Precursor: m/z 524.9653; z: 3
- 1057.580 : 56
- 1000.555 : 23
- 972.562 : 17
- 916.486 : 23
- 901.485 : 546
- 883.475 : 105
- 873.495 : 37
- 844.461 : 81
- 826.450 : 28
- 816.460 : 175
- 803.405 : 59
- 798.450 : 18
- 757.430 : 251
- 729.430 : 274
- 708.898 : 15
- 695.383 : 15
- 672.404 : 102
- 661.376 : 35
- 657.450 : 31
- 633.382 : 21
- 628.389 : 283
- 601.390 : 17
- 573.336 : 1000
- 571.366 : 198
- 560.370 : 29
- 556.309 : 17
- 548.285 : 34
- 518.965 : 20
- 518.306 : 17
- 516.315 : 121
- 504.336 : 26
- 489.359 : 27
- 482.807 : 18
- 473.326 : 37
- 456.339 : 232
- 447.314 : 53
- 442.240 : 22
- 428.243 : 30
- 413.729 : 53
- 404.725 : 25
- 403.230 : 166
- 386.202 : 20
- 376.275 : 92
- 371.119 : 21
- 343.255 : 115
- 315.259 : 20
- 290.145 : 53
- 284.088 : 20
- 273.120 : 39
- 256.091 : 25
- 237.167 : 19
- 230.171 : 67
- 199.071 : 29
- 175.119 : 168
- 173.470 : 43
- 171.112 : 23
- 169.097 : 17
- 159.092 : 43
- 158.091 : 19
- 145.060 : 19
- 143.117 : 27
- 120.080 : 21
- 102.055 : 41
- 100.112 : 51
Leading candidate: (tmt)-LLN(deam)GESGVGLIDR 0.99
Modifications: a TMT 6/10/11-plex tag on the N-terminus and deamidation on N3; Theoretical neutral mass: 1571.8722 Da; Share of listed intensity explained: 82%; Cleavages seen: 12 of 12; Source protein: 3-oxoacyl-[acyl-carrier-protein] synthase (CHLRE_11g467723v5, A0A2K3D7U3); Location: 61-73; Species: Chlamydomonas reinhardtii; Order not shown by the fragments: none
Peaks accounted for:
m/z 102.055: E immonium
m/z 143.117: internal GL-CO
m/z 145.060: internal SG
m/z 158.091: y(1)-NH3
m/z 171.112: internal GL
m/z 175.119: y(1)
m/z 230.171: tag ion
m/z 273.120: y(2)-NH3
m/z 290.145: y(2)
m/z 315.259: a(1)
m/z 343.255: b(1)
m/z 386.202: y(3)-NH3
m/z 403.230: y(3)
m/z 456.339: b(2)
m/z 516.315: y(4)
m/z 518.965: p-H2O+++
m/z 556.309: y(5)-NH3
m/z 571.366: b(3)
m/z 573.336: y(5)
m/z 628.389: b(4)
m/z 672.404: y(6)
m/z 729.430: y(7)
m/z 757.430: b(5)
m/z 798.450: y(8)-H2O
m/z 816.460: y(8)
m/z 826.450: b(6)-H2O
m/z 844.461: b(6)
m/z 873.495: a(7)
m/z 883.475: b(7)-H2O
m/z 901.485: b(7)
m/z 972.562: a(8)
m/z 1000.555: b(8)
m/z 1057.580: b(9)

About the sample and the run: The sample under study is from Chlamydomonas reinhardtii. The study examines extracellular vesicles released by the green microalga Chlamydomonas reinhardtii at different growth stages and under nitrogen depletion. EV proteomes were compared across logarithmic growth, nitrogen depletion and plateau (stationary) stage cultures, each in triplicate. The enzyme used for digestion was trypsin. Fragmentation by HCD; spectra measured on Orbitrap Fusion.